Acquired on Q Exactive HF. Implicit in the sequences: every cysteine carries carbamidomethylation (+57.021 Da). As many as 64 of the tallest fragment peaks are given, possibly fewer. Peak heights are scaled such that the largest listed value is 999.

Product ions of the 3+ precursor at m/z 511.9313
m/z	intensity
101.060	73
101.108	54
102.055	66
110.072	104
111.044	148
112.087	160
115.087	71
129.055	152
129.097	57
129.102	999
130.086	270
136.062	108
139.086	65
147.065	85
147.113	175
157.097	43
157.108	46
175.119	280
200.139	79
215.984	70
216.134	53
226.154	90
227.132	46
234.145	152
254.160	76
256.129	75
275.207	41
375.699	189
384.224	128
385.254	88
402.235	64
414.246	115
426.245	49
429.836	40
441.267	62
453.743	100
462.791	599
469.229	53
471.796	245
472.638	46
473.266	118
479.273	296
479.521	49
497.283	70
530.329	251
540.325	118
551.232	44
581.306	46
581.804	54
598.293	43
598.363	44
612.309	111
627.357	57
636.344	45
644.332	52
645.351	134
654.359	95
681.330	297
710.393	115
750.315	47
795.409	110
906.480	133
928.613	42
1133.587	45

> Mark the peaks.
m/z 147.113: y1+ +K
m/z 275.207: y2+ +K
m/z 530.329: y5+ +PSA
m/z 254.160: b2+ +RP
m/z 426.245: b4+ +AT
m/z 497.283: b5+ +A
m/z 612.309: b6+ +D
m/z 129.102: y1-H2O+
m/z 130.086: y1-NH3+
m/z 681.330: b7-H3PO4+
m/z 906.480: b9-H3PO4+
m/z 453.743: b9-H3PO4++
m/z 581.306: b12-H3PO4++
m/z 645.351: b13-H3PO4++
m/z 479.273: parent-H3PO4+++
m/z 256.129: internal PSA
m/z 384.224: internal KPSA
m/z 101.108: immonium K
m/z 112.087: immonium R-NH3
m/z 581.804: b12-H3PO4++ isotope

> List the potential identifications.
RPATADS(ph)PKPSAKK [high]

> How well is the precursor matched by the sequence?
The theoretical m/z is 511.9310, which gives an error of +0.6 ppm.

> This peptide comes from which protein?
Protein ENL (MLLT1, Q03111), residues 286 to 299.